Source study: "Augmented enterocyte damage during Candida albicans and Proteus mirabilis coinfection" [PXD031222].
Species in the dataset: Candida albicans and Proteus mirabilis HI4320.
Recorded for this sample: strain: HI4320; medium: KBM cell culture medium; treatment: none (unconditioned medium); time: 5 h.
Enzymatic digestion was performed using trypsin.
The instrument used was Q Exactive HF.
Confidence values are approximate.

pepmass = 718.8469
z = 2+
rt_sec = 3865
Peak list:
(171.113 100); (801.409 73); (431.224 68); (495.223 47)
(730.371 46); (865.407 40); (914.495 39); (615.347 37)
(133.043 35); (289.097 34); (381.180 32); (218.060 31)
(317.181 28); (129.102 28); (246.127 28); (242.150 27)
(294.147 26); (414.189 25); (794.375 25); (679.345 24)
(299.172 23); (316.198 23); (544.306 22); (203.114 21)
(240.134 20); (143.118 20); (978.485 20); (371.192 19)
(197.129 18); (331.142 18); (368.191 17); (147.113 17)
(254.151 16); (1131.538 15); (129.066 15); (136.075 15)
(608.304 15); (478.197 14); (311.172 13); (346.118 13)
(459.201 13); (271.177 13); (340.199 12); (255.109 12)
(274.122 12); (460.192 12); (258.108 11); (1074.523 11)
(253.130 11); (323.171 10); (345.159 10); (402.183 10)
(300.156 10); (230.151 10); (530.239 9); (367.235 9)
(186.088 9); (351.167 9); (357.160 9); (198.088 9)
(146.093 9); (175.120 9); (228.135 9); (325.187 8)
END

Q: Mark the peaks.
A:
y1+ +K 147.113
y2+ +M[Oxidation] 294.147
y3+ +S 381.180
y4+ +N 495.223
y5+ +I 608.304
y6+ +A 679.345
y7+ +D 794.375
y8+ +A 865.407
y9+ +L 978.485
b2+ +LG 171.113
b3+ +A 242.150
b4+ +G 299.172
b5+ +C[Carbamidomethyl] 459.201
y1-H2O+ 129.102
y2-CH4SO+ 230.151
y3-CH4SO+ 317.181
y4-CH4SO+ 431.224
y4-NH3+ 478.197
y5-CH4SO+ 544.306
y6-CH4SO+ 615.347
y7-CH4SO+ 730.371
y8-CH4SO+ 801.409
y9-CH4SO+ 914.495
y10-CH4SO+ 1074.523
a2+ 143.118
a4+ 271.177
int. GAG 186.088
int. ADA 258.108
int. AGC[Carbamidomethyl] 289.097
int. LAD 300.156
int. GC[Carbamidomethyl]L 331.142
int. C[Carbamidomethyl]LA 345.159
int. GAGC[Carbamidomethyl] 346.118
int. LADA 371.192
int. AGC[Carbamidomethyl]L 402.183
C(cam) immonium 133.043

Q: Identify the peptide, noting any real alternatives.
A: LGAGC[Carbamidomethyl]LADAINSM[Oxidation]K
How sure: high

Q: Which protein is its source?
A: Probable alcohol dehydrogenase (PMI0657, B4ESZ6, Proteus mirabilis), residues 14 to 27.

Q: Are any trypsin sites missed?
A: Zero.